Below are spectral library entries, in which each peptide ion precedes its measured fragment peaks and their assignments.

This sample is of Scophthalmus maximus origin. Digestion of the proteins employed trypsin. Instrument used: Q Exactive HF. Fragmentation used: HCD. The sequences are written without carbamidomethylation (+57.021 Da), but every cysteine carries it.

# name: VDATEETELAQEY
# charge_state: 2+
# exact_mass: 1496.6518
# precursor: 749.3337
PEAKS
  [1269.6160, 18]
  [1268.5725, 8]
  [1255.5667, 17]
  [1236.4850, 12]
  [1204.5305, 7]
  [1198.5831, 25]
  [1191.5724, 9]
  [1140.5334, 7]
  [1125.5664, 12]
  [1111.5060, 8]
  [1085.5103, 40]
  [1075.4775, 6]
  [1059.4824, 11] b10
  [1041.4844, 10] b10-H2O
  [991.5088, 7]
  [988.4415, 21] b9
  [971.4455, 7]
  [970.4276, 12] b9-H2O
  [964.4770, 14]
  [960.4285, 9]
  [934.4389, 6]
  [928.4409, 11]
  [927.4666, 17]
  [925.4757, 65]
  [889.3813, 9]
  [875.3633, 34] b8
  [857.3533, 22] b8-H2O
  [839.3689, 7]
  [835.4235, 11]
  [806.4112, 7]
  [780.3727, 37]
  [779.3678, 26]
  [776.2973, 6]
  [758.2904, 9]
  [756.3380, 6]
  [746.3210, 8] b7
  [728.3046, 12] b7-H2O
  [721.4409, 21]
  [716.8237, 7]
  [710.3046, 6]
  [707.3499, 16]
  [699.3801, 7]
  [645.2765, 10] b6
  [627.2659, 9] b6-H2O
  [584.3564, 14]
  [563.3330, 10]
  [560.3189, 12]
  [546.2086, 10]
  [543.2587, 8]
  [516.2317, 6] b5
  [498.2198, 9] b5-H2O
  [474.2669, 6]
  [463.2445, 7]
  [442.2305, 7] internal-ELAQ
  [439.1779, 10] y3
  [422.1597, 13] y3-NH3
  [421.1717, 22] y3-H2O
  [412.2531, 10]
  [399.1519, 8]
  [387.1894, 8] b4
  [375.1697, 7]
  [369.1770, 6] b4-H2O
  [360.1407, 9] internal-TEE
  [345.2259, 6]
  [331.1628, 8]
  [329.1451, 15] internal-AQE
  [313.1876, 8] internal-LAQ
  [312.1215, 7]
  [311.1252, 17] y2
  [299.1718, 38]
  [293.1134, 100] y2-H2O
  [286.1401, 11] b3
  [265.1173, 11]
  [262.1513, 12]
  [262.0865, 7]
  [258.1088, 27]
  [247.1073, 19]
  [244.0934, 11]
  [241.0825, 10]
  [240.0985, 7]
  [233.1321, 13]
  [231.0981, 7]
  [230.1142, 6]
  [228.1343, 42]
  [215.1026, 26] b2
  [213.0875, 9]
  [200.1391, 19]
  [200.1030, 27]
  [187.1080, 9] a2
  [185.1285, 6]
  [183.0799, 7]
  [182.0812, 82] y1
  [175.1192, 12]
  [165.0545, 15]
  [147.1130, 8]
  [136.0758, 53] immonium Y
  [133.0614, 11]
  [133.0431, 7]
  [129.1019, 11]
  [120.0809, 12]
How sure: 0.99

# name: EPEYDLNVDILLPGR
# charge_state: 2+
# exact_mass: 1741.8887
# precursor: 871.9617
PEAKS
  [1713.9030, 9]
  [1516.8082, 6] y13
  [1492.8534, 8]
  [1488.7684, 7]
  [1388.7839, 7]
  [1387.7623, 17] y12
  [1375.6617, 15]
  [1374.7092, 9]
  [1345.7836, 10]
  [1254.1295, 10]
  [1224.6960, 24] y11
  [1189.5721, 14]
  [1188.5961, 16]
  [1161.5930, 11]
  [1152.5812, 10]
  [1109.6799, 21] y10
  [1098.0642, 5]
  [1097.5461, 7]
  [1060.5087, 33]
  [1057.5189, 18]
  [1041.0131, 7]
  [1040.4915, 13]
  [1039.5010, 6]
  [1037.4806, 6]
  [1036.4910, 5]
  [1032.5042, 6]
  [1004.8201, 6]
  [1004.5006, 14]
  [1004.1782, 10]
  [996.5870, 42] y9
  [959.4723, 7]
  [955.4730, 5]
  [949.4903, 6]
  [945.4799, 96]
  [942.4223, 30] b8-H2O
  [917.4601, 10]
  [905.4224, 5]
  [882.5491, 22] y8
  [864.4415, 6]
  [857.4330, 20]
  [848.4379, 9]
  [840.9536, 12]
  [817.4102, 7]
  [783.4734, 34] y7
  [744.4193, 6]
  [729.2990, 12] b6-H2O
  [699.3918, 6]
  [688.3470, 7]
  [669.4578, 6]
  [668.4432, 15] y6
  [617.2388, 9]
  [616.2219, 33] b5-H2O
  [594.8101, 9]
  [555.3637, 19] y5
  [529.2711, 9]
  [501.2007, 6] b4-H2O
  [476.1879, 12]
  [473.2072, 8]
  [442.2818, 25] y4
  [408.1401, 6] internal-EYD
  [398.2207, 6]
  [390.1296, 6] internal-EYD-H2O
  [387.1982, 6]
  [385.1711, 17]
  [380.2118, 9]
  [377.1124, 22]
  [359.1020, 28]
  [338.1347, 31] b3-H2O
  [329.1929, 100] y3
  [286.1044, 13]
  [268.0924, 27]
  [261.1618, 8]
  [260.1065, 13]
  [251.1521, 9]
  [243.1103, 10]
  [233.1667, 10]
  [232.1119, 22]
  [229.1200, 7]
  [228.1361, 7]
  [227.1044, 9] b2
  [225.9695, 6]
  [223.1568, 9]
  [217.0810, 13]
  [216.0990, 12]
  [209.0914, 12] b2-H2O
  [201.1223, 6]
  [199.1092, 7] a2
  [199.0725, 8]
  [189.0868, 16]
  [181.0974, 6]
  [175.1190, 31] y1
  [159.0917, 26]
  [147.1131, 8]
  [144.0654, 12]
  [141.1027, 6]
  [136.0753, 20] immonium Y
  [133.0432, 45]
  [129.1024, 30]
  [120.0808, 39]
  [110.0713, 14]
How sure: 0.90